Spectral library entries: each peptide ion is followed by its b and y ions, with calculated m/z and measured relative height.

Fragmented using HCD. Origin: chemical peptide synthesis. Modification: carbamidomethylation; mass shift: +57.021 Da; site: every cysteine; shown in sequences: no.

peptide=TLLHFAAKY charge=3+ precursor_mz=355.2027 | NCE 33
182.08 | 100 y1; 368.69 | 87 y6 2+;
310.18 | 65 y2; 599.32 | 49 y5;
381.21 | 27 y3; 452.25 | 26 y4;
736.38 | 22 y6; 215.14 | 17 b2;
425.23 | 13 y7 2+; 465.28 | 7 b4;
481.78 | 5 y8 2+; 849.46 | 4 y7

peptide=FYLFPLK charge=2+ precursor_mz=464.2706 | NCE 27
617.40 | 100 y5; 357.25 | 77 y3;
780.47 | 42 y6; 504.32 | 35 y4;
311.14 | 33 b2; 147.11 | 9 y1;
424.22 | 7 b3; 260.20 | 3 y2;
390.74 | 2 y6 2+; 571.29 | 1 b4;
668.34 | 1 b5; 309.20 | 1 y5 2+

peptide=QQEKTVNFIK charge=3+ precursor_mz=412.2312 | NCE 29
521.31 | 100 y4; 147.11 | 95 y1;
260.20 | 57 y2; 721.42 | 43 y6;
620.38 | 43 y5; 407.27 | 42 y3;
425.26 | 14 y7 2+; 489.78 | 6 y8 2+;
261.16 | 6 y4 2+; 849.52 | 3 y7;
204.14 | 2 y3 2+; 488.25 | 2 b8 2+;
514.26 | 2 b4

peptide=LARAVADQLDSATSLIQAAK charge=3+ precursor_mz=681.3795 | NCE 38
697.40 | 100 b7; 825.46 | 84 b8;
582.37 | 29 b6; 530.33 | 25 y5;
417.25 | 25 y4; 831.49 | 24 y8;
511.34 | 22 b5; 730.45 | 20 y7;
289.19 | 20 y3; 147.11 | 13 y1;
1104.59 | 13 y11; 1053.57 | 12 b10;
349.20 | 12 b7 2+; 643.41 | 9 y6;
341.23 | 9 b3; 989.56 | 9 y10;
218.15 | 9 y2; 938.54 | 8 b9;
902.53 | 7 y9; 413.23 | 6 b8 2+;
412.27 | 6 b4; 527.29 | 5 b10 2+;
185.13 | 5 b2; 256.17 | 1 b5 2+

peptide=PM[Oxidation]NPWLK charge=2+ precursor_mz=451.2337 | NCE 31
147.11 | 100 y1; 657.37 | 54 y5;
245.10 | 51 b2; 804.41 | 47 y6;
359.14 | 46 b3; 543.33 | 39 y4;
260.20 | 29 y2; 642.27 | 25 b5;
456.19 | 12 b4; 755.35 | 10 b6;
446.28 | 6 y3

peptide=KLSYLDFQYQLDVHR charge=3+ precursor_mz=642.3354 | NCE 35
175.12 | 100 y1; 639.36 | 73 y5;
526.27 | 63 y4; 720.39 | 63 b6;
411.25 | 56 y3; 930.48 | 55 y7;
767.42 | 48 y6; 312.18 | 24 y2;
995.52 | 23 b8; 867.46 | 22 b7;
605.37 | 13 b5; 492.28 | 11 b4;
842.41 | 6 y13 2+; 242.19 | 6 b2;
303.19 | 5 b5 2+

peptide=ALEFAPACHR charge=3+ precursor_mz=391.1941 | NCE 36
640.30 | 100 y5; 543.25 | 69 y4;
320.65 | 56 y5 2+; 175.12 | 54 y1;
472.21 | 39 y3; 711.34 | 28 y6;
185.13 | 18 b2; 312.18 | 17 y2;
356.17 | 6 y6 2+; 858.40 | 5 y7;
272.13 | 2 y4 2+; 236.61 | 2 y3 2+

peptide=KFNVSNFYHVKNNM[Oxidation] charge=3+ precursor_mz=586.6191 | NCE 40
166.05 | 100 y1; 522.23 | 55 y4;
621.30 | 38 y5; 758.36 | 26 y6;
280.10 | 22 y2; 690.36 | 19 b6;
276.17 | 13 b2; 837.43 | 13 b7;
390.21 | 12 b3; 394.14 | 11 y3;
489.28 | 11 b4; 379.68 | 10 y6 2+;
1000.49 | 9 b8; 921.42 | 7 y7;
635.29 | 7 y10 2+; 576.31 | 6 b5;
569.28 | 6 b9 2+

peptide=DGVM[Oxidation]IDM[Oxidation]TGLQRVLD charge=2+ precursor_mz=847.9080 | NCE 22
724.85 | 100 b13 2+; 781.39 | 78 b14 2+;
675.31 | 33 b12 2+; 419.16 | 32 b4;
1163.57 | 31 y10; 712.35 | 30 y12 2+;
502.30 | 19 y4; 532.24 | 18 b5;
1276.66 | 18 y11; 630.36 | 16 y5;
800.46 | 15 y7; 901.51 | 11 y8;
272.12 | 10 b3; 1048.55 | 9 y9;
794.31 | 8 b7; 1065.46 | 6 b10;
761.88 | 6 y13 2+; 1193.52 | 6 b11;
647.27 | 6 b6; 247.13 | 6 y2;
346.20 | 5 y3; 895.35 | 5 b8;
1349.62 | 5 b12; 743.44 | 4 y6;
1423.69 | 3 y12; 790.39 | 3 y14 2+;
1448.69 | 2 b13; 952.38 | 2 b9;
638.83 | 2 y11 2+

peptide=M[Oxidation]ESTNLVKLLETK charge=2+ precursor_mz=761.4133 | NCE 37
277.09 | 100 b2; 248.16 | 92 y2;
147.11 | 81 y1; 731.47 | 56 y6;
603.37 | 53 y5; 830.53 | 44 y7;
490.29 | 23 y4; 1245.74 | 21 y11;
377.20 | 20 y3; 1057.66 | 19 y9;
364.12 | 13 b3

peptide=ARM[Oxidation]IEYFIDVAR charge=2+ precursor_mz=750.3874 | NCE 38
345.22 | 100 y3; 175.12 | 80 y1;
883.47 | 30 y7; 1012.51 | 29 y8;
720.40 | 16 y6; 1125.59 | 15 y9;
228.15 | 11 b2; 1155.55 | 10 b9;
927.44 | 10 b7; 573.34 | 9 y5

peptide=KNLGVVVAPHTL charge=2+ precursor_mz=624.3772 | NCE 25
558.83 | 100 b11 2+; 508.31 | 95 b10 2+;
467.26 | 77 y4; 736.44 | 54 y7;
781.49 | 53 b8; 512.32 | 46 b5;
538.30 | 43 y5; 1119.65 | 42 y11;
710.46 | 37 b7; 892.53 | 36 y9;
1005.61 | 27 y10; 637.37 | 25 y6;
611.39 | 23 b6; 233.15 | 20 y2;
356.23 | 15 b3; 1015.60 | 12 b10;
370.21 | 11 y3; 243.15 | 9 b2;
132.10 | 5 y1